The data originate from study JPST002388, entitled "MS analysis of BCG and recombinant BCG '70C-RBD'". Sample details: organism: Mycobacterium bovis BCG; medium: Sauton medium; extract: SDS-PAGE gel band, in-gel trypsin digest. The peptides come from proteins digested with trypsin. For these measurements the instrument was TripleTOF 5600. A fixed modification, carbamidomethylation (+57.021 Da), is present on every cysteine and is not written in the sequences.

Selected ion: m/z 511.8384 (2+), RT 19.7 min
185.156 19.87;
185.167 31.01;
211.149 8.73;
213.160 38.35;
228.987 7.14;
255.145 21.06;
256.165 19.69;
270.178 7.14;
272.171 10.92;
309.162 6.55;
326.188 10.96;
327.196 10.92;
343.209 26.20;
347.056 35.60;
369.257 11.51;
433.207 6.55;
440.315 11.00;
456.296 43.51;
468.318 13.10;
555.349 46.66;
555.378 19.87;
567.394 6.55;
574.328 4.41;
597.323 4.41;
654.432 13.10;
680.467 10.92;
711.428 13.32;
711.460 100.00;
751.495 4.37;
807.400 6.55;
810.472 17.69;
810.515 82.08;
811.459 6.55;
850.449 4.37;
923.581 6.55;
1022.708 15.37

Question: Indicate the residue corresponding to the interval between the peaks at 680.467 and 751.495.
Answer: The observed gap, 71.028, agrees with the residue mass of alanine (A), 71.037.

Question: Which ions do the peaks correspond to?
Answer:
  185.167 a2
  213.160 b2
  255.145 y2-NH3
  256.165 internal VGV
  270.178 internal IVG
  272.171 y2
  326.188 y3-NH3
  343.209 y3
  369.257 b4
  456.296 y4
  468.318 b5
  555.349 y5
  567.394 b6
  654.432 y6
  680.467 b7
  711.460 y7
  751.495 b8
  810.515 y8
  923.581 y9

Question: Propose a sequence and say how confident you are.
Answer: VIVGVVLAPR 99%

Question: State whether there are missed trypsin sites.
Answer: No missed sites.

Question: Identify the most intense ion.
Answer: What appears at m/z 711.460 is y7, namely the last 7 residues (GVVLAPR), charge 1+.